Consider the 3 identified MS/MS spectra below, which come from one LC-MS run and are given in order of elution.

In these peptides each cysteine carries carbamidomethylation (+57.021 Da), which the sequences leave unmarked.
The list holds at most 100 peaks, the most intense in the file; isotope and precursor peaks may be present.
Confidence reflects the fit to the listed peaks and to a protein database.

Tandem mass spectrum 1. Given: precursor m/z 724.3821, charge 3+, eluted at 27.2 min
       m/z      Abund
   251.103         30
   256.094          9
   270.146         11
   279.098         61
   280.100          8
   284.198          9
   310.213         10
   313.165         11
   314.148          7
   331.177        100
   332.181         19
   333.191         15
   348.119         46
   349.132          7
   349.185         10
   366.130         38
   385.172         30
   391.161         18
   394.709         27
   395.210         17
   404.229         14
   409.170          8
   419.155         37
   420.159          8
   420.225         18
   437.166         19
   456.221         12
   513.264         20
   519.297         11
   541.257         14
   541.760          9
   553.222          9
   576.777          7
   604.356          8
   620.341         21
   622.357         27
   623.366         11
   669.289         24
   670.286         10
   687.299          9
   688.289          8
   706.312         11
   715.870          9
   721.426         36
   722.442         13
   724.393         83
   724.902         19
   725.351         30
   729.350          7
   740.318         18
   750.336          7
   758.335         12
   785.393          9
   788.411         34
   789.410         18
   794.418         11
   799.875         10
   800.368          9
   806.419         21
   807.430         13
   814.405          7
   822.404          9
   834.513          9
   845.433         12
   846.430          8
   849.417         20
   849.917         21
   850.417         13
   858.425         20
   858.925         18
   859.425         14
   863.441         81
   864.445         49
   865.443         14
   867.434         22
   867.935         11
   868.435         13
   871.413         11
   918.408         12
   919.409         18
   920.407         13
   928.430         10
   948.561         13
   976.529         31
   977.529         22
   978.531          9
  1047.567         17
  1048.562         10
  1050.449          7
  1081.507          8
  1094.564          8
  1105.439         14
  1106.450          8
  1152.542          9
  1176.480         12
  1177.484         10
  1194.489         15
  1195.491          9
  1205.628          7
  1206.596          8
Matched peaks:
622.36	y6+
721.43	y7+
834.51	y8+
948.56	y9+
1081.51	b11+
541.26	b11++
1152.54	b12+
576.78	b12++
541.76	b11++ isotope
623.37	y6+ isotope
Interpretation: IPIHGGGNYDGAANIVGFGTLK
Est. probability: 90%

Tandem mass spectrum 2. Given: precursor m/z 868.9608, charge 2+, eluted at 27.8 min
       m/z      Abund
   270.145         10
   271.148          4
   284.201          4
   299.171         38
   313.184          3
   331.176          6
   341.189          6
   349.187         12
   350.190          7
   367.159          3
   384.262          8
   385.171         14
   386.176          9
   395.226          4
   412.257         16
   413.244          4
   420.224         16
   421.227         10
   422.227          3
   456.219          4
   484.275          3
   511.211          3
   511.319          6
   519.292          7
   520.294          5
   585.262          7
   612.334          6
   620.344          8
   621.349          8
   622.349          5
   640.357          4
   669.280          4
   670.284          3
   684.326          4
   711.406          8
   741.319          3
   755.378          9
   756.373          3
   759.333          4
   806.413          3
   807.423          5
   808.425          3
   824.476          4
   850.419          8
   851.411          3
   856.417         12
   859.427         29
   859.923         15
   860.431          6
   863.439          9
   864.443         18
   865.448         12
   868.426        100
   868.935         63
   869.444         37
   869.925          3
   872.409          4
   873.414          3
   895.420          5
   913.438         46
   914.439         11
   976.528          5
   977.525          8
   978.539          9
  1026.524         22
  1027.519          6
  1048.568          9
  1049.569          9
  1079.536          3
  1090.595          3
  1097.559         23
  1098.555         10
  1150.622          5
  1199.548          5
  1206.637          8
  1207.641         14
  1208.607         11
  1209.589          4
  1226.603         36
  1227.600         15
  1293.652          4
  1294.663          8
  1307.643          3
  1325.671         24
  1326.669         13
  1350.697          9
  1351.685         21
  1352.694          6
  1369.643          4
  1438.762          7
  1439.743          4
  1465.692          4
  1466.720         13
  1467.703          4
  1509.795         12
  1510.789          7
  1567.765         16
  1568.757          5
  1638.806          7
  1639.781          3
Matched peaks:
341.19	y3+
456.22	y4+
585.26	y5+
684.33	y6+
755.38	y7+
856.42	y8+
913.44	y9+
1026.52	y10+
1097.56	y11+
1226.60	y12+
1325.67	y13+
1438.76	y14+
1509.80	y15+
299.17	b3+
412.26	b4+
511.32	b5+
640.36	b6+
711.41	b7+
824.48	b8+
895.42	y9-H2O+
1079.54	y11-H2O+
1208.61	y12-H2O+
1209.59	y12-NH3+
1307.64	y13-H2O+
395.23	b4-NH3+
384.26	a4+
914.44	y9+ isotope
1027.52	y10+ isotope
1098.56	y11+ isotope
1227.60	y12+ isotope
1326.67	y13+ isotope
1510.79	y15+ isotope
Interpretation: VQALVEALGTAVEDGHK
Est. probability: 99%

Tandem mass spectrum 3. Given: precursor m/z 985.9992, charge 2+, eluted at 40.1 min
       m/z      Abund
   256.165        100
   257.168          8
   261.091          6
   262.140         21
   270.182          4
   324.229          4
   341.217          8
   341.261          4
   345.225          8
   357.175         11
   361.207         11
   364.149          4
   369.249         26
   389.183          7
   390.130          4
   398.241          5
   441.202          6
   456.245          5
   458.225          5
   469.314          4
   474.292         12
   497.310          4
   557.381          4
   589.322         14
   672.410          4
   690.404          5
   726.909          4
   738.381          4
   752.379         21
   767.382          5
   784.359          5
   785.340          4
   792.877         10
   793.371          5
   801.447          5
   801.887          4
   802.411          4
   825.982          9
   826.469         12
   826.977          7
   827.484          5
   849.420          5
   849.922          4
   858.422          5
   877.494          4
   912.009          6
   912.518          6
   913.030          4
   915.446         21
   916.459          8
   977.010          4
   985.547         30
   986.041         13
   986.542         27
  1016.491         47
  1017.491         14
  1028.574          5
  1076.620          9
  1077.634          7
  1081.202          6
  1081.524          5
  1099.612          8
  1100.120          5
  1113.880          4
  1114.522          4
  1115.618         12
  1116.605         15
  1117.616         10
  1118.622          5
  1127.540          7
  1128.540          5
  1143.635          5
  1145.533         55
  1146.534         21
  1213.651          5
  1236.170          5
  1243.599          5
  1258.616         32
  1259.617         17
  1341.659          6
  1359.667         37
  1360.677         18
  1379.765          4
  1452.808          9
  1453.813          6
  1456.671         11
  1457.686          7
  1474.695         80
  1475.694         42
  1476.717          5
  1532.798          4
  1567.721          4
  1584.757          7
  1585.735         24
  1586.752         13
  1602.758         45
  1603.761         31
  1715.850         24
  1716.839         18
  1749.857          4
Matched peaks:
262.14	y2+
361.21	y3+
474.29	y4+
589.32	y5+
752.38	y6+
915.45	y7+
1016.49	y8+
1145.53	y9+
1258.62	y10+
1359.67	y11+
1474.70	y12+
1602.76	y13+
801.89	y13++
1715.85	y14+
858.42	y14++
256.17	b3+
369.25	b4+
497.31	b5+
826.47	b8+
1127.54	y9-H2O+
1341.66	y11-H2O+
1456.67	y12-H2O+
1584.76	y13-H2O+
1585.74	y13-NH3+
792.88	y13-H2O++
849.42	y14-H2O++
469.31	a5+
977.01	precursor-H2O++
341.22	VLQ internal
357.18	LQD internal
456.25	VLQD internal
458.23	LQDT internal
257.17	b3+ isotope
849.92	y14-H2O++ isotope
1017.49	y8+ isotope
1128.54	y9-H2O+ isotope
1146.53	y9+ isotope
1259.62	y10+ isotope
1360.68	y11+ isotope
1457.69	y12-H2O+ isotope
1475.69	y12+ isotope
1586.75	y13-NH3+ isotope
1603.76	y13+ isotope
1716.84	y14+ isotope
Interpretation: GVVLQDTLETYYDLVDK
Est. probability: 99%
Apparently also in the isolation window: AYEAAGASAISVLTDGPDFGGSLEDLVAVR, 3+, precursor 984.49. Ions: y3+ 345.23, b3+ 364.15, y5+ 557.38, y7+ 801.45

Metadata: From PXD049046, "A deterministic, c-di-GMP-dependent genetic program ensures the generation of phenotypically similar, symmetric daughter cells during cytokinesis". Sample species: Myxococcus xanthus. Protease for the digest: trypsin. Instrument and fragmentation method: Orbitrap Exploris 480, HCD.